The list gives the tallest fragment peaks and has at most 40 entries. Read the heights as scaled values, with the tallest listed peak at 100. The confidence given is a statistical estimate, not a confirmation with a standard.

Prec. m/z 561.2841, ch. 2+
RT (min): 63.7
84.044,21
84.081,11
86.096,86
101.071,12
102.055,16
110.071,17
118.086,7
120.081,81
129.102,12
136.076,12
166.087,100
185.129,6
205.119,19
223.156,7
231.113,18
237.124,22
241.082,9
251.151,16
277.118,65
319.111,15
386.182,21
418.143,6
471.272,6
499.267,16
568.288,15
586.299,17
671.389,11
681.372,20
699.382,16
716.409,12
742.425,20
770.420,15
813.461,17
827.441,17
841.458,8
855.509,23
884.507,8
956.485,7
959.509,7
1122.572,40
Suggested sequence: FTHLSLQEF (near certain)
Share of listed intensity explained: 69%
Backbone bonds with an ion: 6 of 8
Observed mass: 1120.554 Da
Ions assigned: y1 166.087, b3 386.182, b4 499.267, b5 586.299, b6 699.382, b7 827.441, b8 956.485, y2-H2O 277.118, b2-H2O 231.113, b5-H2O 568.288, b6-H2O 681.372, a4 471.272, a6 671.389, int HL-CO 223.156, int HL 251.151, immonium E-H2O 84.044, immonium L/I 86.096, immonium Q 101.071, immonium E 102.055, immonium H 110.071, immonium F 120.081

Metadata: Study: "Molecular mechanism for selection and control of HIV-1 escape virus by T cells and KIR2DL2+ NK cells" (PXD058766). The study covers Homo sapiens and Human immunodeficiency virus 1. Sample conditions: strain: CD4.221-C*12:02; material: B lymphoblastoid cells; treatment: HIV-1 NL4-3 PolV472A infection; genotype: virus Pol V472A mutant; time: 3 days post infection; extract: HLA class I peptides (W6/32 immunoprecipitation); fraction: even fraction pool. These are peptides measured without any protease digest. Instrument of acquisition: Q Exactive HF.